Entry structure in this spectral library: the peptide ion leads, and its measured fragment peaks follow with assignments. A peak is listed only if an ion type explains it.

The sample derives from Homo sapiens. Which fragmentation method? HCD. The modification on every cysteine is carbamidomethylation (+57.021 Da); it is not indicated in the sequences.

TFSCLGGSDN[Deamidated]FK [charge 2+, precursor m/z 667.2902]
- 120.081	21 [Imm-F]
- 129.102	15 [y1-H2O+]
- 130.086	7 [y1-NH3+]
- 133.043	7 [Imm-C(cam)]
- 147.113	13 [y1+]
- 221.128	100 [a2+]
- 248.069	13 [internal-SC]
- 249.123	29 [b2+]
- 294.181	47 [y2+]
- 409.208	14 [y3+]
- 725.308	34 [y7+]
- 838.392	17 [y8+]
- 998.428	7 [y9+]
- 1085.456	32 [y10+]
Confidence: confident, 99%

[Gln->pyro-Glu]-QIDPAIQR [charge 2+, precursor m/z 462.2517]
- 141.102	6 [internal-PA-CO]
- 169.096	12 [internal-PA]
- 175.119	23 [y1+]
- 185.091	10 [internal-DP-CO]
- 197.128	45 [a2+]
- 213.086	3 [internal-DP]
- 225.122	23 [b2+]
- 286.150	12 [y2-NH3+]
- 292.679	100 [y5++]
- 303.177	89 [y2+]
- 340.151	6 [b3+]
- 350.189	3 [y6++]
- 416.261	52 [y3+]
- 437.204	49 [b4+]
- 480.241	4 [a5+]
- 487.298	60 [y4+]
- 508.239	16 [b5+]
- 584.352	100 [y5+]
- 699.379	5 [y6+]
Confidence: confident, 99%

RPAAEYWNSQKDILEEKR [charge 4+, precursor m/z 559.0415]
- 101.072	7 [Imm-Q]
- 102.056	12 [Imm-E]
- 136.076	58 [Imm-Y]
- 159.092	100 [Imm-W]
- 175.119	28 [y1+]
- 201.124	7 [internal-DI-CO]
- 216.098	5 [internal-SQ]
- 229.119	5 [internal-DI]
- 240.135	10 [internal-PAA]
- 303.215	26 [y2+]
- 325.199	6 [b3+]
- 368.241	7 [a4+]
- 396.236	17 [b4+]
- 432.258	15 [y3+]
- 497.284	17 [a5+]
- 525.279	68 [b5+]
- 561.300	32 [y4+]
- 623.345	6 [y10++]
- 660.349	22 [a6+]
- 671.855	5 [y11-NH3++]
- 674.385	24 [y5+]
- 680.368	8 [y11++]
- 688.343	43 [b6+]
- 715.331	5 [b12-NH3++]
- 723.844	12 [b12++]
- 787.469	18 [y6+]
- 846.428	7 [y13-NH3++]
- 874.418	6 [b7+]
- 902.497	28 [y7+]
- 1030.592	13 [y8+]
Confidence: confident, 99%